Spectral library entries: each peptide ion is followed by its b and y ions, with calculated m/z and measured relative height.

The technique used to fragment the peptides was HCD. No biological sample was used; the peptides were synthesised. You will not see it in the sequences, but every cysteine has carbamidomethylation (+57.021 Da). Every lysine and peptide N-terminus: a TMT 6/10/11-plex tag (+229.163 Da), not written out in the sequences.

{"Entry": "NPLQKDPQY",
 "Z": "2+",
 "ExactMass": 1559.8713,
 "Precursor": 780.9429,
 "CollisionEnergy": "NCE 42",
 "mass": [310.1397, 344.2131, 407.1925, 441.2659, 520.3369, 522.2195, 554.3500, 577.8503, 626.3767, 682.4086, 690.4060, 879.4774, 1007.5359, 1120.6200, 1154.6934, 1217.6727],
 "i": [2, 100, 10, 22, 5, 1, 28, 48, 1, 22, 1, 8, 4, 2, 2, 9],
 "assignment": ["y2", "b1", "y3", "b2", "b5(2+)", "y4", "b3", "b6(2+)", "b7(2+)", "b4", "b8(2+)", "y5", "y6", "y7", "b6", "y8"]}

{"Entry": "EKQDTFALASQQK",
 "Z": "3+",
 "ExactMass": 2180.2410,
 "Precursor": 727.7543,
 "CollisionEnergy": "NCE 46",
 "mass": [358.7390, 359.2128, 360.2161, 376.2757, 422.7683, 480.2817, 504.3343, 530.8056, 604.3398, 632.3929, 639.8583, 696.4004, 716.4707, 719.4249, 790.4620, 844.5293, 903.4935, 959.5562, 974.5832, 1060.6039, 1207.6724, 1278.7095],
 "i": [4, 15, 3, 31, 6, 100, 20, 32, 22, 5, 10, 1, 4, 11, 7, 2, 4, 13, 1, 3, 4, 1],
 "assignment": ["b2(2+)", "b1", "y4(2+)", "y1", "b3(2+)", "b4(2+)", "y2", "b5(2+)", "b6(2+)", "y3", "b7(2+)", "b8(2+)", "b2", "y4", "y5", "b3", "b12(2+)", "b4", "y7", "b5", "b6", "b7"]}

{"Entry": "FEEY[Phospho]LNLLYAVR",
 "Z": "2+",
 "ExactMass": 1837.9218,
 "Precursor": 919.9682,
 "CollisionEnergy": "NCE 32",
 "mass": [175.1190, 274.1874, 345.2245, 377.2386, 506.2812, 508.2878, 621.3719, 635.3238, 734.4559, 848.4988, 878.3535, 961.5829, 991.4376, 1105.4805, 1204.6125, 1218.5646, 1331.6486, 1333.6552, 1462.6978, 1494.7119, 1664.8174],
 "i": [100, 19, 47, 76, 65, 42, 21, 42, 19, 13, 28, 13, 11, 56, 10, 35, 32, 26, 10, 10, 22],
 "assignment": ["y1", "y2", "y3", "b1", "b2", "y4", "y5", "b3", "y6", "y7", "b4", "y8", "b5", "b6", "y9", "b7", "b8", "y10", "y11", "b9", "b11"]}

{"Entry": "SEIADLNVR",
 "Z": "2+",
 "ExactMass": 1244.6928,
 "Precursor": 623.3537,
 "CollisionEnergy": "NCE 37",
 "mass": [175.1190, 274.1874, 317.2022, 388.2303, 446.2448, 501.3144, 559.3289, 616.3413, 630.3660, 687.3784, 745.3929, 800.4625, 858.4770, 929.5051, 972.5200],
 "i": [39, 7, 11, 4, 31, 93, 23, 5, 17, 9, 100, 14, 18, 8, 24],
 "assignment": ["y1", "y2", "b1", "y3", "b2", "y4", "b3", "y5", "b4", "y6", "b5", "y7", "b6", "y8", "b7"]}